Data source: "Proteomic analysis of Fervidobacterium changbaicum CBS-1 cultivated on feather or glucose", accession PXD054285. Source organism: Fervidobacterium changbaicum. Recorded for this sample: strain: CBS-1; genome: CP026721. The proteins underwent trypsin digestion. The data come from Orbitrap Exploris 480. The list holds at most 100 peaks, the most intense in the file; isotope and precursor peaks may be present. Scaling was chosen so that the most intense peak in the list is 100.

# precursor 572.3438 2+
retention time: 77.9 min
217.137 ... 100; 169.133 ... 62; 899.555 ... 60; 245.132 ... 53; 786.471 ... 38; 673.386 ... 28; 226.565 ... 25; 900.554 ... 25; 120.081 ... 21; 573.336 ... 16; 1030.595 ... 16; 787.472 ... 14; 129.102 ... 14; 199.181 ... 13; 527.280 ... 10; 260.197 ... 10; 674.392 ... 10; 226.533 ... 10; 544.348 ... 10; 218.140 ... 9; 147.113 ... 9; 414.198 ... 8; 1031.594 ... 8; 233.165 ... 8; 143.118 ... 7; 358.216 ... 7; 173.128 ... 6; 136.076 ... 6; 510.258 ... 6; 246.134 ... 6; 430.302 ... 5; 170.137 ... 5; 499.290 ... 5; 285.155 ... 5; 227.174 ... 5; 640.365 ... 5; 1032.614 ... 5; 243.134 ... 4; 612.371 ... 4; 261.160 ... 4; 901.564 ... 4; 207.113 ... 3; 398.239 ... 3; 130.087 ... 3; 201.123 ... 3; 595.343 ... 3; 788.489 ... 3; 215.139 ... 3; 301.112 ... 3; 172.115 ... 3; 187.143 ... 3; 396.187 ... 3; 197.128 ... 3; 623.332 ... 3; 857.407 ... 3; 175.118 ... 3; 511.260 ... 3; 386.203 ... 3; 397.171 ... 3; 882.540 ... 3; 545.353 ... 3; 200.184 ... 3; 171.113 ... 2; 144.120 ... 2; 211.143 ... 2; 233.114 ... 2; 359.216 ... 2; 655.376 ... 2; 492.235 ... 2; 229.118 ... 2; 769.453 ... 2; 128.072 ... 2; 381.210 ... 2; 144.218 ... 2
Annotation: {"147.113": "y_1", "260.197": "y_2", "430.302": "y_4", "544.348": "y_5", "673.386": "y_6", "786.471": "y_7", "899.555": "y_8", "1030.595": "y_9", "245.132": "b_2", "358.216": "b_3", "129.102": "y_1-18", "130.087": "y_1-17", "655.376": "y_6-18", "217.137": "a_2", "143.118": "int(GI-28)", "171.113": "int(GI)", "199.181": "int(LI-28)", "215.139": "int(IE-28)", "227.174": "int(LI)", "243.134": "int(IE)", "285.155": "int(NGI)", "301.112": "int(ENG)", "398.239": "int(NGIL)", "414.198": "int(IENG)", "200.184": "int(LI-28) 13C", "218.140": "a_2 13C", "246.134": "b_2 13C", "359.216": "b_3 13C", "545.353": "y_5 13C", "674.392": "y_6 13C", "787.472": "y_7 13C", "900.554": "y_8 13C", "901.564": "y_8 13C2", "1031.594": "y_9 13C"}
Top candidate: IMLIENGILK
Certainty: almost certain, 99%
Alternatives: none found
Formula: C52H94N12O14S
Error: -0.2 ppm
Cleavages seen: 8 of 9
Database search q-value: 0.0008
Source protein: TldD/PmbA family protein (CBS1_07075, A0ABX5QSL0)
Residues: 306-315
Protein's organism: Fervidobacterium changbaicum